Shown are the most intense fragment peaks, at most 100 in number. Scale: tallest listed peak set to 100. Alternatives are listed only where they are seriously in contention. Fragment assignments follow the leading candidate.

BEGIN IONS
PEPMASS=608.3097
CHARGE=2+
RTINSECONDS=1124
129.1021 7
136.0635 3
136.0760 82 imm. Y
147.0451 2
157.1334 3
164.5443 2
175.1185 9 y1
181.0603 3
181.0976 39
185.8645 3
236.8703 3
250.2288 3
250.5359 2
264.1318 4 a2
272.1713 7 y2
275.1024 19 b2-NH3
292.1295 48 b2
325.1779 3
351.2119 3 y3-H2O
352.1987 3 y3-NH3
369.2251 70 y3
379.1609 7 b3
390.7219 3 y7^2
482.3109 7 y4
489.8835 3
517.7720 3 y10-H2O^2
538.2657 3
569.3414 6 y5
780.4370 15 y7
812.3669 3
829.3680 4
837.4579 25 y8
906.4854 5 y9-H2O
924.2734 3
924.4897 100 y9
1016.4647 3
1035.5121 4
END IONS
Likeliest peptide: YQSGPNSLPPR (almost certain, 99%)
Modifications: none
Formula: C53H82N16O17
Monoisotopic mass: 1214.6044 Da
Bond coverage: 8 of 10
Source protein: Ataxin-2 (ATXN2, Q99700)
Location: 567-577
Measured neutral mass: 1214.605 Da
Residues the ladder does not order: Y1-Q2, P5-N6

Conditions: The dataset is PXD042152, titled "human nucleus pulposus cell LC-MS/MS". Organism of origin: Homo sapiens. Experimental condition: material: nucleus pulposus cells; treatment: antibody immunoprecipitation; extract: co-immunoprecipitate, SDS-PAGE in-gel digest. The proteins were cleaved with trypsin. Instrument: Q Exactive; fragmentation: HCD.